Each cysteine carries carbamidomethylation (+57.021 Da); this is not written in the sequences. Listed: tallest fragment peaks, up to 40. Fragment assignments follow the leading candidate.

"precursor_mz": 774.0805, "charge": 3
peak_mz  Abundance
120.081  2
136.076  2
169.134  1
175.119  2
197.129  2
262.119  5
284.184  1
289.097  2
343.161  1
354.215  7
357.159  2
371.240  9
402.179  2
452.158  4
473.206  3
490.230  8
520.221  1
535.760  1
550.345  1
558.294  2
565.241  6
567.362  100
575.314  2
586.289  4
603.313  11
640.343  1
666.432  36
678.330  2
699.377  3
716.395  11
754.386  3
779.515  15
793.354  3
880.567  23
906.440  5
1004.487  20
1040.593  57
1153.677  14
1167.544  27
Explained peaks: 175.119 = y1+, 371.240 = y3+, 567.362 = y5+, 284.184 = y5++, 666.432 = y6+, 779.515 = y7+, 880.567 = y8+, 1040.593 = y9+, 1153.677 = y10+, 262.119 = b2+, 490.230 = b4+, 603.313 = b5+, 716.395 = b6+, 1004.487 = b8+, 1167.544 = b9+, 354.215 = y3-NH3+, 473.206 = b4-NH3+, 586.289 = b5-NH3+, 699.377 = b6-NH3+, 169.134 = VP-CO internal, 197.129 = VP internal, 289.097 = CQ internal, 343.161 = NID internal, 402.179 = LCQ internal, 452.158 = CQY internal, 565.241 = LCQY internal, 120.081 = immonium F, 136.076 = immonium Y
Match: FNIDILCQYICTLVPVPVR (0.99)
Formula: C106H170N26O28S2
Calculated monoisotopic mass: 2319.2119 Da
Share of listed intensity explained: 94%
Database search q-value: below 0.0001
Protein: protein-synthesizing GTPase (BN1205_061320, B9PW44)
Taxon: Toxoplasma gondii
Neutral mass: 2319.220 Da
Residues the ladder does not order: F1-N2, I3-D4, C7-Q8, P15-V16, P17-V18

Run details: The study's record names Homo sapiens and Toxoplasma gondii RH. The sample: strain: RH AP2XII-1 mAID / AP2XI-2 mAID; material: infected human foreskin fibroblast cells; genotype: AP2XII-1 and AP2XI-2 conditional double knockdown (auxin-inducible degron); treatment: indole-3-acetic acid (AP2 depletion); time: 48 h; medium: DMEM with 10% fetal bovine serum. Digestion protease: trypsin. The data come from Q Exactive HF.